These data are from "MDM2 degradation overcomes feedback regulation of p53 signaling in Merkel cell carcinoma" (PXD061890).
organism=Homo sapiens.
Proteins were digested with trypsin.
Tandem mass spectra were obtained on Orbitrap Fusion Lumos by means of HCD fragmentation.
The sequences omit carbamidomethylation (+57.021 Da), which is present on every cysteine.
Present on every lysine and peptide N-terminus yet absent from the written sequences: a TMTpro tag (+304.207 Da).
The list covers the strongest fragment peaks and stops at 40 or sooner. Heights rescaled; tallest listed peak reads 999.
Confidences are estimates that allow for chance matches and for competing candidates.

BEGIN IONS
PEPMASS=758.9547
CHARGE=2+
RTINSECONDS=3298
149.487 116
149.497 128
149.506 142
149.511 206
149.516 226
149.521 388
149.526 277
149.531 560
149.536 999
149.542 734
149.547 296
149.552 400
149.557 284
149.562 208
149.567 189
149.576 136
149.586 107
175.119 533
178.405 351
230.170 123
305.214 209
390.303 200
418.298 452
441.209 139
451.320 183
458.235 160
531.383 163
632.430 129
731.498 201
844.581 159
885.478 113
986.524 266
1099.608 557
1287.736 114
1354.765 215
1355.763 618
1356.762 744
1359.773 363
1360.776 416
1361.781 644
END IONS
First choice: IITVLTNPADR (99%)
Modifications: only the fixed ones | Molecular formula: C61[13C]7H118N16[15N]2O20 | Calculated mass: 1515.8945 Da | Bond coverage: 7 of 10 | From protein: Bifunctional heparan sulfate N-deacetylase/N-sulfotransferase 2 (NDST2, P52849) | Position in protein: 698-708 | Protein's organism: Homo sapiens
Peaks accounted for:
175.119,y1
305.214,intact tag
390.303,a1
418.298,b1
441.209,y4-NH3
458.235,y4
531.383,b2
632.430,b3
731.498,b4
844.581,b5
885.478,y8
986.524,y9
1099.608,y10